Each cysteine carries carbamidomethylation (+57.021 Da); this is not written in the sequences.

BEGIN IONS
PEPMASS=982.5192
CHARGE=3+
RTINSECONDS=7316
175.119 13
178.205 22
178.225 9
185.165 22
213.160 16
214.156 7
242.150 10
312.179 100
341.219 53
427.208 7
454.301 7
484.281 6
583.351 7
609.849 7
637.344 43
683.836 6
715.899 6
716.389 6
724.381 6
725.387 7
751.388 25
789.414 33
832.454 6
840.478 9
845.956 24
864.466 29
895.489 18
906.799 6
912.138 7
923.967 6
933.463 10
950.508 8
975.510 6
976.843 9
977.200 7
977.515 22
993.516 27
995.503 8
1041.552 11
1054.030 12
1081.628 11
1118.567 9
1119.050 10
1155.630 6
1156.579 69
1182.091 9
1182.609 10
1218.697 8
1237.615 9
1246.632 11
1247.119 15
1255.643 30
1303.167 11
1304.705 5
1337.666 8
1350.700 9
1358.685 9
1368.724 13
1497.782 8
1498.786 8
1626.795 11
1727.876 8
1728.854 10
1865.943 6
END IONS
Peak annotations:
175.119: y1 +R
312.179: y2 +H
427.208: y3 +D
637.344: y5 +PL
751.388: y6 +N
864.466: y7 +L
993.516: y8 +E
1156.579: y9 +Y
1255.643: y10 +V
1368.724: y11 +L
1497.782: y12 +E
1626.795: y13 +E
1727.876: y14 +T
1182.091: y20^2
1246.632: y21^2 +E
1303.167: y22^2 +I
213.160: b2 +VL
341.219: b3 +Q
454.301: b4 +I
583.351: b5 +E
840.478: b7 +KE
1081.628: b10 +GAI
1218.697: b11 +H
609.849: b11^2
789.414: b14^2 +TEE
845.956: b15^2 +L
895.489: b16^2 +V
1041.552: b18^2 +YE
975.510: y8-H2O
1237.615: y10-H2O
1350.700: y11-H2O
923.967: y15-H2O^2
1358.685: y23-NH3^2
715.899: b13-H2O^2
716.389: b13-NH3^2
185.165: a2
976.843: parent-NH3^3
214.156: internal LQ-CO
242.150: internal LQ
484.281: internal LQIE
1498.786: y12 isotope
Peptide candidates: {"VLQIEKEGAIHTEELVYELNPLDHR": "99%"}
Mods: none | Bonds covered: 19 of 24 | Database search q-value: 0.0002 | Observed mass: 2944.536 Da

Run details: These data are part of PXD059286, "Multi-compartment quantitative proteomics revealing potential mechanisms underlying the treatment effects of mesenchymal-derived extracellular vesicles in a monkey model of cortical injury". Organism: Macaca mulatta. Sample details: material: depleted plasma; health: cortical injury of primary motor cortex; time: 14 days after injury (before second infusion). The peptides come from proteins digested with trypsin. MS/MS on Orbitrap Fusion Lumos, fragmentation by HCD.